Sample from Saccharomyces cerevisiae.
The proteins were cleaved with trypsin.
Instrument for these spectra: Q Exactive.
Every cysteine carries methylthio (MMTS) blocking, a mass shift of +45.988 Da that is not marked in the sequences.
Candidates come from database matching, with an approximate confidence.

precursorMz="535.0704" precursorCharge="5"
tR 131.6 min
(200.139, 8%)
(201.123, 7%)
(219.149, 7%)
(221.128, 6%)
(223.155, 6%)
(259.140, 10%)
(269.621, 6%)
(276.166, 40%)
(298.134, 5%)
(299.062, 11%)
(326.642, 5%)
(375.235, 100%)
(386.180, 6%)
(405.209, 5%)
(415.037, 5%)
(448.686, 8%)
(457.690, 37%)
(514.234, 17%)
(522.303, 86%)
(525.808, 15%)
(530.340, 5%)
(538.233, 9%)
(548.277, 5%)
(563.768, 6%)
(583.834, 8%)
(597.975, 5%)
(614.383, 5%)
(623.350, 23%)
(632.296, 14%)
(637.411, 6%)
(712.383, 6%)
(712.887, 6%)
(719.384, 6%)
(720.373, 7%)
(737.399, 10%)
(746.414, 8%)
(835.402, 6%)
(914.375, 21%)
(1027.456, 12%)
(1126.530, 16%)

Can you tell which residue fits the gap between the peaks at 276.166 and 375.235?
Spacing 99.069 -> valine (V), residue mass 99.068.

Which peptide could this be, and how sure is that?
  ERHDGGFDLVHIKDSLDNTFVTR, 99%

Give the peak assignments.
201.12 internal SL | 259.14 y_2-NH3 | 269.62 b_4²⁺ | 276.17 y_2 | 298.13 b_5²⁺ | 326.64 b_6²⁺ | 375.24 y_3 | 448.69 b_8-H2O²⁺ | 457.69 b_8²⁺ | 514.23 b_9²⁺ | 522.30 y_4 | 538.23 b_4 | 563.77 b_10²⁺ | 623.35 y_5 | 632.30 b_11²⁺ | 719.38 y_6-H2O | 720.37 y_6-NH3 | 737.40 y_6 | 835.40 y_7-NH3 | 914.38 b_8 | 1027.46 b_9 | 1126.53 b_10

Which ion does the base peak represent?
m/z 375.235: y_3, the last 3 residues (VTR), charge 1+.

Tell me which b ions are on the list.
b4, b5, b6, b8, b9, b10 and b11.

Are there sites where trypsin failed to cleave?
Count: 2. Location: after R2 and K13.

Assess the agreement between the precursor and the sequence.
The computed m/z is 535.0703; the error is therefore +0.2 ppm.